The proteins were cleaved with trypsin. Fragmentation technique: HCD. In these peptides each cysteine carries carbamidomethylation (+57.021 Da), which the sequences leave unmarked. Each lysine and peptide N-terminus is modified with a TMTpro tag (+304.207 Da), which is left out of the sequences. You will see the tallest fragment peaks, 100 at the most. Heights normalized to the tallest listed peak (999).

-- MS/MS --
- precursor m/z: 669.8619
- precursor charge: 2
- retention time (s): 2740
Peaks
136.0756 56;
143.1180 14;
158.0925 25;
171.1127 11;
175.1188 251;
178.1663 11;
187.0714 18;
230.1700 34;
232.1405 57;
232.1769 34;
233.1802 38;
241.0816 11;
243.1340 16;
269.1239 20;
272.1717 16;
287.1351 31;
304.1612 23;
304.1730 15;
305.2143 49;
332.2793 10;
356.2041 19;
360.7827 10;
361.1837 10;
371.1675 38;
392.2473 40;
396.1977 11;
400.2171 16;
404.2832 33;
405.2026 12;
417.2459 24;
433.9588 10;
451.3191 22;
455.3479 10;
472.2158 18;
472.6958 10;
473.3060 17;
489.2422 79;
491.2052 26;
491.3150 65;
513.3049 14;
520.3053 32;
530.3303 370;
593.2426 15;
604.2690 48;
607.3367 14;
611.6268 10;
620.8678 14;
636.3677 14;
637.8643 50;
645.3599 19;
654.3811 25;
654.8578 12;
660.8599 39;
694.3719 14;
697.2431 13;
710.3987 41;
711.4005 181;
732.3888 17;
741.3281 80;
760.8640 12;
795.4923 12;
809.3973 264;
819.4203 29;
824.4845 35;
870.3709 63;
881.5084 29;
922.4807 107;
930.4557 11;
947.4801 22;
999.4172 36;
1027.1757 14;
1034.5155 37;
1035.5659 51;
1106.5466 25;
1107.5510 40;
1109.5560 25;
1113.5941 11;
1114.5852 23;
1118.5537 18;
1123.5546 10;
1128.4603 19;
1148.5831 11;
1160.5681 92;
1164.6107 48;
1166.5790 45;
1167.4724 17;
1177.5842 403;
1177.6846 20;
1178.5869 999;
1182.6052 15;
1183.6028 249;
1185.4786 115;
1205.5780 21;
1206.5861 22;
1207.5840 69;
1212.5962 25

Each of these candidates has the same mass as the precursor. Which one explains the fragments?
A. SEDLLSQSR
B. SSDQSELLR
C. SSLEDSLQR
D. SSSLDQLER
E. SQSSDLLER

Result: E, SQSSDLLER. Ion matches (b and y): 4 for A, 6 for B, 4 for C, 8 for D and 16 for E.

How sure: 99%
Fragment assignments: 175.1188 = y1+, 304.1612 = y2+, 417.2459 = y3+, 530.3303 = y4+, 645.3599 = y5+, 732.3888 = y6+, 819.4203 = y7+, 947.4801 = y8+, 392.2473 = b1+, 520.3053 = b2+, 607.3367 = b3+, 694.3719 = b4+, 809.3973 = b5+, 922.4807 = b6+, 1035.5659 = b7+, 1164.6107 = b8+, 158.0925 = y1-NH3+, 287.1351 = y2-NH3+, 400.2171 = y3-NH3+, 513.3049 = y4-NH3+, 930.4557 = y8-NH3+, 660.8599 = precursor-H2O++, 305.2143 = cleaved tag
Likely interfering peptide: VSYGIGEEEHDQEGR (3+, m/z 670.32): 232.1405 = y2+, 361.1837 = y3+, 489.2422 = y4+, 491.3150 = b2+, 604.2690 = y5+, 654.3811 = b3+, 711.4005 = b4+, 741.3281 = y6+, 824.4845 = b5+, 870.3709 = y7+, 881.5084 = b6+, 999.4172 = y8+, 1128.4603 = y9+, 1185.4786 = y10+